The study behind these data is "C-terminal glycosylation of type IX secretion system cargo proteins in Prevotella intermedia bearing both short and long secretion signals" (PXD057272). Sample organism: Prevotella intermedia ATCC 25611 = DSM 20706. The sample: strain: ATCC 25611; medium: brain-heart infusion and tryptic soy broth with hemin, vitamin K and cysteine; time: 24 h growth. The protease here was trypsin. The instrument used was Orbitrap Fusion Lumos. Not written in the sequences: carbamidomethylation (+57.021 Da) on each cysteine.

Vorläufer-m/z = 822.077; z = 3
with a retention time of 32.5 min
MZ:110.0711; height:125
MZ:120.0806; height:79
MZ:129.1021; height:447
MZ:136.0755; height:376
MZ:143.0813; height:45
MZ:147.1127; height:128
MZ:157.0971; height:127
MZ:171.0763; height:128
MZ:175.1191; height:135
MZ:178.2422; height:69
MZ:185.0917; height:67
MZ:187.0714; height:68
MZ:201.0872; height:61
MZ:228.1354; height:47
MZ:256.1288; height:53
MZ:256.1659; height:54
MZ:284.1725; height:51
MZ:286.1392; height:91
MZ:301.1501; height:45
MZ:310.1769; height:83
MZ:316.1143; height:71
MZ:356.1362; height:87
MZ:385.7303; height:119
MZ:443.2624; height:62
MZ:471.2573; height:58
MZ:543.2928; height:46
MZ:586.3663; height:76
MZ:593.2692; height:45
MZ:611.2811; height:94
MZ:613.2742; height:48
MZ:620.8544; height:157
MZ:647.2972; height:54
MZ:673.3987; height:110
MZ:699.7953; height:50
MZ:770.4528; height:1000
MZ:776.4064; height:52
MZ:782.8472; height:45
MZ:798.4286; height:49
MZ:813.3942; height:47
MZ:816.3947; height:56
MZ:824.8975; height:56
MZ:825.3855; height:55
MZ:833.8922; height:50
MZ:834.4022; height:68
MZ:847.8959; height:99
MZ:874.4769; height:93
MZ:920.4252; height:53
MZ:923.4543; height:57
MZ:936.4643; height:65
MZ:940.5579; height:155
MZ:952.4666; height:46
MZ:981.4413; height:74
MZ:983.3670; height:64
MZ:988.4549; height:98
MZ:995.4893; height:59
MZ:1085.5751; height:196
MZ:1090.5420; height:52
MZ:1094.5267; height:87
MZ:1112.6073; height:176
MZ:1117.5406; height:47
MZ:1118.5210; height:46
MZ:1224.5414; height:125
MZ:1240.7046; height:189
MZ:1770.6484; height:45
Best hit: VGEEYYKHW[Dioxidation]KGDGIPSAIINR
P(correct): 90%
PTMs: dioxidation on W9
Chemical formula: C111H166N30O34
Backbone bonds with an ion: 9 of 20
Labelled peaks: [(175.1191, "y1+"), (586.3663, "y5+"), (673.3987, "y6+"), (770.4528, "y7+"), (385.7303, "y7++"), (940.5579, "y9+"), (1112.6073, "y11+"), (1240.7046, "y12+"), (620.8544, "y12++"), (157.0971, "b2+"), (286.1392, "b3+"), (1224.5414, "b9+"), (847.8959, "b14++"), (988.4549, "b8-H2O+"), (782.8472, "b13-NH3++"), (129.1021, "a2+"), (185.0917, "int PS"), (187.0714, "int GE"), (228.1354, "int IN"), (256.1288, "int PSA"), (301.1501, "int KGD"), (316.1143, "int GEE"), (356.1362, "int HW[Dioxidation]"), (647.2972, "int YKHW[Dioxidation]"), (110.0711, "immonium H"), (136.0755, "immonium Y")]